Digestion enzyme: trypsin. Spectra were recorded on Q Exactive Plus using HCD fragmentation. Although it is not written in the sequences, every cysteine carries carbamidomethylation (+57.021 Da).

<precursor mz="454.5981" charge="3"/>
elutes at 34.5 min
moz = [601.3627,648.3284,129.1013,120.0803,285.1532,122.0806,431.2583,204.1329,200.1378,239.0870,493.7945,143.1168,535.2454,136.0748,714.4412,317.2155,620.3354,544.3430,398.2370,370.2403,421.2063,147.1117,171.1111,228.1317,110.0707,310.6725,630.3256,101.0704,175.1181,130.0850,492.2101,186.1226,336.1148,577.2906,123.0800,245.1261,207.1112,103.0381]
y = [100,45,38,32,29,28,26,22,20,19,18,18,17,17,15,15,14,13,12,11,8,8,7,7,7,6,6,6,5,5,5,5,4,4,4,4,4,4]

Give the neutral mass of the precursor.
Using (m/z − 1.00728) × 3, the mass is 1360.772 Da.

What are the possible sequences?
1) AKYDGIIGINIGK	0.99

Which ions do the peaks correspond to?
601.36 -> y6, 648.33 -> b6, 129.10 -> y1-H2O, 285.15 -> int GIN, 431.26 -> y4, 204.13 -> y2, 200.14 -> b2, 143.12 -> int GI-CO, 535.25 -> b5, 136.07 -> immonium Y, 714.44 -> y7, 317.22 -> y3, 620.34 -> a6, 544.34 -> y5, 398.24 -> int IGIN, 147.11 -> y1, 171.11 -> int GI, 228.13 -> int IN, 630.33 -> b6-H2O, 130.09 -> y1-NH3, 186.12 -> y2-H2O, 336.11 -> int YDG